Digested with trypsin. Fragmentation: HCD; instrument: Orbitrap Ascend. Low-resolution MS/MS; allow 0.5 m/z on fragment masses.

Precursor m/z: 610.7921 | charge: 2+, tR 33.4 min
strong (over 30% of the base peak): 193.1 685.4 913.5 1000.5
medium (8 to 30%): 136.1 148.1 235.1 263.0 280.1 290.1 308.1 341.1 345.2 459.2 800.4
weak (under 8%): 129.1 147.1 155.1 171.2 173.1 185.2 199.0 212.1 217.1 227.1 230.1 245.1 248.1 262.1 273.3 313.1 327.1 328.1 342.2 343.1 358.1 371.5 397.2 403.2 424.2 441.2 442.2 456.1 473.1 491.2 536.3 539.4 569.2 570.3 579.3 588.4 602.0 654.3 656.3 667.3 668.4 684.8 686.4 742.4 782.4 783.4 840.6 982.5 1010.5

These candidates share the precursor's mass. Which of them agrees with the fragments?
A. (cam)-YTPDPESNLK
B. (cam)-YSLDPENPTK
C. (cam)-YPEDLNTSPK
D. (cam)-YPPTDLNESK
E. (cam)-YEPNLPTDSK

B; (cam)-YSLDPENPTK. Count the b and y ions that match: 2 for A, 12 for B, 3 for C, 2 for D and 2 for E.

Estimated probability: 85%
Identified fragments: 147.1 -> y1 +K | 248.1 -> y2 +T | 345.2 -> y3 +P | 459.2 -> y4 +N | 588.4 -> y5 +E | 685.4 -> y6 +P | 800.4 -> y7 +D | 913.5 -> y8 +L | 1000.5 -> y9 +S | 308.1 -> b2 +(cam)-YS | 536.3 -> b4 +LD | 129.1 -> y1-H2O | 442.2 -> y4-NH3 | 667.3 -> y6-H2O | 782.4 -> y7-H2O | 982.5 -> y9-H2O | 290.1 -> b2-H2O | 403.2 -> b3-H2O | 193.1 -> a1 | 280.1 -> a2 | 602.0 -> p-H2O++ | 136.1 -> immonium Y | 686.4 -> y6 isotope